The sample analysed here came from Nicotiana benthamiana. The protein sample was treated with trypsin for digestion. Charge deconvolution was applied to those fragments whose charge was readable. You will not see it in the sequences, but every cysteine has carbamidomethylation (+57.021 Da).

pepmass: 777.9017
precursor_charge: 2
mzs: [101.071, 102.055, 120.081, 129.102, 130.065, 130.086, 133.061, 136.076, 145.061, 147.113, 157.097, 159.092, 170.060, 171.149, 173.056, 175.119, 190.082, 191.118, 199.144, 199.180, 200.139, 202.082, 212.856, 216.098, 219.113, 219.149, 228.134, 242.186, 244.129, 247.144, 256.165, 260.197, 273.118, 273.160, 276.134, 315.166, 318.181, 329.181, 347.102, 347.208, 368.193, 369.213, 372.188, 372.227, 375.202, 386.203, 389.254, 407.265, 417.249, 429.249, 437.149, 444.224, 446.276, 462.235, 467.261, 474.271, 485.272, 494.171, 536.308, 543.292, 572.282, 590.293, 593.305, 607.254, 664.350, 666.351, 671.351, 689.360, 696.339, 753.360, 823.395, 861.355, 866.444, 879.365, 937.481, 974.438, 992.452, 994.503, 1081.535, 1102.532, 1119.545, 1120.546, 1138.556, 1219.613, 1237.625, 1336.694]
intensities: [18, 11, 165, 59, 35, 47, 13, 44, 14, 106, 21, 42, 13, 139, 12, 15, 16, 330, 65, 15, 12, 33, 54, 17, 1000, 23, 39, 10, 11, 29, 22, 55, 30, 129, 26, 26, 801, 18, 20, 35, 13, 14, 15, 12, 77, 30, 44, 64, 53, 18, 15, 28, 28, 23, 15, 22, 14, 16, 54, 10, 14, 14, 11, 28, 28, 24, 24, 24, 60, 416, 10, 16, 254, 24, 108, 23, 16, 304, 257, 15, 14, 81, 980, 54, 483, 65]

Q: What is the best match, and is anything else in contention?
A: AFVVGSGALGCEFLK 99%

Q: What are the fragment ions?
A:
immonium E 102.055
immonium F 120.081
y1-H2O 129.102
y1-NH3 130.086
GS internal 145.061
y1 147.113
VG internal 157.097
VV-CO internal 171.149
a2 191.118
VV internal 199.144
GSG internal 202.082
SGA internal 216.098
b2 219.113
FV-CO internal 219.149
y2-H2O 242.186
VGS internal 244.129
FV internal 247.144
VVG internal 256.165
y2 260.197
GSGA internal 273.118
b3 318.181
SGAL internal 329.181
GCE internal 347.102
y3-H2O 389.254
y3 407.265
b4 417.249
CEF internal 437.149
a5 446.276
b5 474.271
GCEF internal 494.171
y4 536.308
b6-H2O 543.292
b8-H2O 671.351
b8 689.360
y5 696.339
y6 753.360
y7 866.444
y8 937.481
y9 994.503
y10 1081.535
y11-H2O 1120.546
y11 1138.556
y12-H2O 1219.613
y12 1237.625
y13 1336.694

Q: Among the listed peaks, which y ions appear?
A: y1, y2, y3, y4, y5, y6, y7, y8, y9, y10, y11, y12 and y13.

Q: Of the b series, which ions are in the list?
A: b2, b3, b4, b5 and b8.

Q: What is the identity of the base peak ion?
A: Peak at m/z 219.113, assigned b2: the first 2 residues (AF), charge 1+.

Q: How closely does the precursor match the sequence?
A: Computed m/z 777.9029, giving -1.5 ppm error.